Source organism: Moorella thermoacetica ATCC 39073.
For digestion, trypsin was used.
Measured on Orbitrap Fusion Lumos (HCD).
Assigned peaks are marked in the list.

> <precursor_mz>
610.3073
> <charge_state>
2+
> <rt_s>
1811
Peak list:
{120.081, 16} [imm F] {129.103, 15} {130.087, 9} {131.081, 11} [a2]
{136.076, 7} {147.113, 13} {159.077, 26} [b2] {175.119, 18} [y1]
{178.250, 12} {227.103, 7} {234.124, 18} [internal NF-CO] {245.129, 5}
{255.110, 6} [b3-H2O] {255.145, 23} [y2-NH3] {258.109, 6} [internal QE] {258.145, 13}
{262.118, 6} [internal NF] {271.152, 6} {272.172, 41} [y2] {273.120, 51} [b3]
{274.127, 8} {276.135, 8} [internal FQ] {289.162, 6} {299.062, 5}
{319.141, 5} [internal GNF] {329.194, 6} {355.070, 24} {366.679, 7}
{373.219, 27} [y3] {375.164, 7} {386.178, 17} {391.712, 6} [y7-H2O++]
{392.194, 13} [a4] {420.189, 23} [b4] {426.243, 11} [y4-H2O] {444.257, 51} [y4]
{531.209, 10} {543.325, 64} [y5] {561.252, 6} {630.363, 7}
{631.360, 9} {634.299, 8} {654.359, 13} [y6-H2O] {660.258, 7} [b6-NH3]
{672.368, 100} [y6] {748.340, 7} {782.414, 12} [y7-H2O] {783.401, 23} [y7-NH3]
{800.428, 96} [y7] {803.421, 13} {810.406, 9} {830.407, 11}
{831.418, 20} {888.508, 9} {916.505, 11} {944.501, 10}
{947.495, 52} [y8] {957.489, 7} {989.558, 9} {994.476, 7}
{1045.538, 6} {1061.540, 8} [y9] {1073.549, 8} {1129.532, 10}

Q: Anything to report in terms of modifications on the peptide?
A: Negative.

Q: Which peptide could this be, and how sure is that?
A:
1. TGNFQEVATPR (99%)

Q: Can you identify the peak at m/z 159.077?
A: m/z 159.077: b2, the first 2 residues (TG), charge 1+.

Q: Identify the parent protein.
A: Ferredoxin (Moth_1200, Q2RJ75), residues 460 to 470; number of other genes with the same peptide: 2.

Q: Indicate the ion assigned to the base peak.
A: The peak at m/z 672.368 is the ion y6, which here means the last 6 residues (EVATPR), charge 1+.